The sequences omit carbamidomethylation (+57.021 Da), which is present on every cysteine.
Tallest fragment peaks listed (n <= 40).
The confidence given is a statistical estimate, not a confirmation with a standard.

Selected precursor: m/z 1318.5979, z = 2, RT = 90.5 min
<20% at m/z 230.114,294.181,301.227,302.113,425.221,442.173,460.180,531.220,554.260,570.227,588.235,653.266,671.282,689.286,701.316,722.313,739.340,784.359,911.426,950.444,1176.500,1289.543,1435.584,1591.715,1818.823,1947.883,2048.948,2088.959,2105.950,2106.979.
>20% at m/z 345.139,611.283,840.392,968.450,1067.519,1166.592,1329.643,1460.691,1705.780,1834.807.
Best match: TQDWGTIENMMYVVGATQGEMFK (almost certain, 99%)
PTMs: none; Monoisotopic mass: 2635.1757 Da; Precursor mass error: +2.1 ppm; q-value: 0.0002; Organism: Segatella baroniae; Order not shown by the fragments: T1-Q2, F22-K23
What each peak is: b2 230.114 | y2 294.181 | internal DW 302.113 | b3 345.139 | y3 425.221 | internal DWGT 460.180 | b4 531.220 | y4 554.260 | b5-H2O 570.227 | b5 588.235 | y5 611.283 | b6-H2O 671.282 | b6 689.286 | y6-NH3 722.313 | y6 739.340 | b7-H2O 784.359 | y7 840.392 | y8 911.426 | y9-H2O 950.444 | y9 968.450 | y10 1067.519 | y11 1166.592 | b10 1176.500 | b11-H2O 1289.543 | y12 1329.643 | y13 1460.691 | y14 1591.715 | y15 1705.780 | y16 1834.807 | y17 1947.883 | y18 2048.948 | y19-NH3 2088.959 | y19 2105.950

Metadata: The sample originates from Segatella baroniae B14. Conditions of this sample: strain: B14; material: cells; medium: M2-B. The protein sample was treated with trypsin for digestion. Spectra from Q Exactive HF, fragmentation method HCD.